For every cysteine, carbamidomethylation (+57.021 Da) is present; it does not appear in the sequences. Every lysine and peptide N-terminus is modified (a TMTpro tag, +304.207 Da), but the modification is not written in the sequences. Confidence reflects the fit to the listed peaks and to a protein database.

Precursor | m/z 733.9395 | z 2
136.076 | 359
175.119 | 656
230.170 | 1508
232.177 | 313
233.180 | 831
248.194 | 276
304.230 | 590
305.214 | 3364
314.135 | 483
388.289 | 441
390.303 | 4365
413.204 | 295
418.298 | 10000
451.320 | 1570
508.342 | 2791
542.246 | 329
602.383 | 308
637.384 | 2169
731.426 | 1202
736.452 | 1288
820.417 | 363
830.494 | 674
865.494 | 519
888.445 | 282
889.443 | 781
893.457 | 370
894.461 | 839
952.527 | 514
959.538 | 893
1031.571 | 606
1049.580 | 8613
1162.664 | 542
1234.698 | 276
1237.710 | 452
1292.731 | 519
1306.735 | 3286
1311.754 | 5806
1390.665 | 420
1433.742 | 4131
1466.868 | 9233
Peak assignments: y1 +K = 451.32; y2 +G = 508.34; y3 +E = 637.38; y4 +V = 736.45; y5 +E = 865.49; y6 +S = 952.53; y7 +P = 1049.58; b1 +L = 418.30; b3 +PS = 602.38; b4 +E = 731.43; b5 +V = 830.49; b6 +E = 959.54; y7-H2O = 1031.57; a1 = 390.30; prec = 1466.87; internal PSE = 314.14; internal PSEV = 413.20; internal PSEVE = 542.25; tag ion = 305.21
What it could be: {"LPSEVEGK": "99%"}
Modified residues: only the fixed ones
Elemental formula: C53[13C]14H113N11[15N]4O20
Precursor error: +0.5 ppm
Explained intensity: 68%
Protein: Testin (TES, A0A9F2R0M0)
Species: Python bivittatus
Measured neutral mass: 1465.864 Da

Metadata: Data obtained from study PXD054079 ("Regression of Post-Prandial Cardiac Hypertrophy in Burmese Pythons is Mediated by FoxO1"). The specimen is from Python bivittatus. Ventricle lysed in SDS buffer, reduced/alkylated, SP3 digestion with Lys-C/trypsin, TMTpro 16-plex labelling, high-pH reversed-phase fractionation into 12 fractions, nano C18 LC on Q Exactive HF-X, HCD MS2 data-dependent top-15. The peptides result from digestion with trypsin. The data come from Q Exactive HF-X. Fragment peaks have been charge-reduced to 1+ wherever their charge could be determined.